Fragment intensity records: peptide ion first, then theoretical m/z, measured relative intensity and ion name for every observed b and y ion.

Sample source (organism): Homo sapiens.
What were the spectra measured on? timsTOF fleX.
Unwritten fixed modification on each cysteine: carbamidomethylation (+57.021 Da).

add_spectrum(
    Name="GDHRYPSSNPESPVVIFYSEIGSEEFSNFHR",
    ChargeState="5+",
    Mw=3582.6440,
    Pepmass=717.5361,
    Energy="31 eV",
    mzs=[459.246,507.723,556.249,573.289,576.757,605.268,620.771,629.279,660.321,661.810,664.287,712.813,726.331,726.332,762.347,769.847,807.390,811.882,813.364,851.379,868.424,924.913,936.432,941.958,981.455,1014.439,1023.489,1030.989,1065.475,1129.050,1152.507,1172.566,1209.528,1322.612,1327.566],
    intensities=[45,69,36,15,75,68,38,7,13,57,59,47,47,39,87,57,34,100,36,80,37,42,15,29,60,14,42,46,31,47,39,42,13,12,20],
    label=["y3","b9++","b10++","y4","y9++","y10++","b11++","b5","y5","y11++","b12++","b13++","y12++","b6","b14++","y13++","y6","b15++","b7","y14++","b16++","y15++","y7","b17++","y16++","b9","b18++","y17++","y8","y19++","y9","y20++","y10","y11","b12"]
)

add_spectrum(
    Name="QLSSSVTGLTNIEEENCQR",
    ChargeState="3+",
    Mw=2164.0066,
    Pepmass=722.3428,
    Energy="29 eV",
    mzs=[596.257,646.780,706.294,760.384,835.336,873.468,964.379,1088.558,1191.506],
    intensities=[49,100,62,66,26,48,65,76,24],
    label=["y9++","y10++","y5","b8","y6","b9","y7","b11","y9"]
)

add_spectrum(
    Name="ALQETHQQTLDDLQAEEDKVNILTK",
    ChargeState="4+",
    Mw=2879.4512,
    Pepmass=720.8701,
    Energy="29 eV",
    mzs=[313.187,468.730,575.796,630.346,680.336,687.440,690.823,694.375,808.395,808.430,815.535,865.944,922.486,936.453,973.010,1037.039,1037.501,1059.604,1101.068,1150.585,1188.647,1220.122],
    intensities=[62,100,68,72,19,56,73,42,42,84,31,42,55,8,66,47,27,8,19,18,56,40],
    label=["b3","b8++","b10++","y11++","b6","y6","b12++","y12++","b7","y14++","y7","y15++","y16++","b8","y17++","y18++","b9","y9","y19++","b10","y10","y21++"]
)

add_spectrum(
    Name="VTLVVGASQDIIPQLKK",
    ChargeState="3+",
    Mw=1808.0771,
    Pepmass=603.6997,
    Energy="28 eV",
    mzs=[413.276,613.403,649.377,698.912,726.487,748.446,804.988,855.493,855.512,954.598,970.520,1082.657,1169.689,1240.726,1396.816],
    intensities=[45,53,70,71,39,100,39,41,98,15,53,41,28,15,9],
    label=["b4","y5","y12++","y13++","y6","y14++","y15++","b9","y16++","y8","b10","y9","y10","y11","y13"]
)

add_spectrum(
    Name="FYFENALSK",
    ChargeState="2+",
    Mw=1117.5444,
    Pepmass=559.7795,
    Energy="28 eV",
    mzs=[234.145,311.139,418.266,458.207,532.309,587.250,661.352,701.293,772.330,808.420,971.483,972.446],
    intensities=[23,30,8,14,21,24,21,24,27,100,16,20],
    label=["y2","b2","y4","b3","y5","b4","y6","b5","b6","y7","y8","b8"]
)

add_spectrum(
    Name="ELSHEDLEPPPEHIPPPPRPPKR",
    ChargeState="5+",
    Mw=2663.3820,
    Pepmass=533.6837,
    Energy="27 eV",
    mzs=[472.793,497.319,521.319,574.267,577.861,596.267,710.912,711.294,759.439,807.965,824.378,847.526,944.579,953.421,1041.632],
    intensities=[54,46,99,10,72,45,55,45,100,56,39,66,13,43,62],
    label=["y8++","y4","y9++","b10++","y10++","b5","y12++","b6","y13++","y14++","b7","y7","y8","b8","y9"]
)

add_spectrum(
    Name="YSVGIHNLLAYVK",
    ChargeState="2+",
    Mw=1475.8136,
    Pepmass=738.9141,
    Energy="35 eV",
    mzs=[246.181,407.193,409.245,480.282,520.277,593.366,657.336,706.450,771.378,820.493,884.462,957.552,997.547,1068.584,1070.636,1127.657,1226.726,1231.647,1313.758,1330.715],
    intensities=[31,47,100,57,68,63,55,60,17,52,56,29,22,35,9,19,24,37,52,11],
    label=["y2","b4","y3","y4","b5","y5","b6","y6","b7","y7","b8","y8","b9","b10","y9","y10","y11","b11","y12","b12"]
)

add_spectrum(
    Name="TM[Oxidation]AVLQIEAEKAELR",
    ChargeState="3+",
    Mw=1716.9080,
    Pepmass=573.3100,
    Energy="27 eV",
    mzs=[417.246,419.196,488.283,593.825,616.378,650.367,699.901,735.420,745.420,816.457,1058.584,1299.727],
    intensities=[39,49,76,63,52,100,40,29,27,57,25,33],
    label=["y3","b4","y4","y10++","y5","y11++","y12++","y13++","y6","y7","y9","y11"]
)

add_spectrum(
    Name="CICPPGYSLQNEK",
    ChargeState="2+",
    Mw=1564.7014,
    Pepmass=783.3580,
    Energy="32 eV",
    mzs=[274.122,434.153,631.341,685.280,718.373,848.343,881.436,938.458,1035.510,1048.459,1132.563,1292.594,1419.603],
    intensities=[70,100,58,59,26,12,49,22,43,26,61,23,23],
    label=["b2","b3","y5","b6","y6","b7","y7","y8","y9","b9","y10","y11","b12"]
)

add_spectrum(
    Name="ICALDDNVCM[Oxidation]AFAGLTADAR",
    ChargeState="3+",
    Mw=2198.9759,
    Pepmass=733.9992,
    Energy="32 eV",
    mzs=[432.220,533.268,573.270,646.352,650.295,703.373,774.410,802.340,901.408,921.479,992.516,1061.439,1208.474,1279.512,1426.580],
    intensities=[52,42,73,61,57,100,60,86,47,77,62,37,42,28,49],
    label=["y4","y5","b5","y6","y12++","y7","y8","b7","b8","y9","y10","b9","b10","b11","b12"]
)

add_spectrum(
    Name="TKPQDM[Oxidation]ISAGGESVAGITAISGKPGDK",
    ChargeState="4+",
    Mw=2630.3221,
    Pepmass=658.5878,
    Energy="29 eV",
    mzs=[416.214,459.223,494.742,523.253,543.811,544.309,551.763,572.322,601.330,607.841,657.375,659.801,688.362,700.891,717.324,765.412,793.923,801.446,822.434,830.408,857.952,872.484,901.468,917.440,973.531,988.477,1102.520,1143.637,1214.674,1313.742],
    intensities=[33,87,62,78,83,28,52,54,32,58,54,47,42,91,33,48,79,45,40,8,73,43,100,19,43,35,37,30,9,27],
    label=["y4","b8++","b9++","b10++","y11++","y5","b11++","y12++","y6","y13++","y14++","b13++","y7","y15++","b6","y16++","y17++","y8","y18++","b7","y19++","y9","y20++","b8","y10","b9","b11","y12","y13","y14"]
)

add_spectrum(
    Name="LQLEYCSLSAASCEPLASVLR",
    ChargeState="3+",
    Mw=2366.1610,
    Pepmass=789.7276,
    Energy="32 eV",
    mzs=[242.150,288.203,355.234,378.242,387.271,442.764,474.303,484.277,522.779,545.341,566.295,601.814,637.332,647.340,658.425,680.848,737.390,755.477,780.906,807.371,860.921,884.520,894.403,1006.974,1007.487,1044.551,1063.516,1094.519,1131.583,1165.556,1202.620,1236.593,1273.657,1360.689,1612.698],
    intensities=[39,43,31,56,22,57,26,37,51,53,6,52,28,29,51,31,27,100,70,43,44,87,70,39,26,62,45,28,35,18,17,41,7,28,14],
    label=["b2","y2","b3","y7++","y3","y8++","y4","b4","y9++","y5","y10++","y11++","y12++","b5","y6","y13++","y14++","y7","y15++","b6","y16++","y8","b7","y18++","b8","y9","y19++","b9","y10","b10","y11","b11","y12","y13","b14"]
)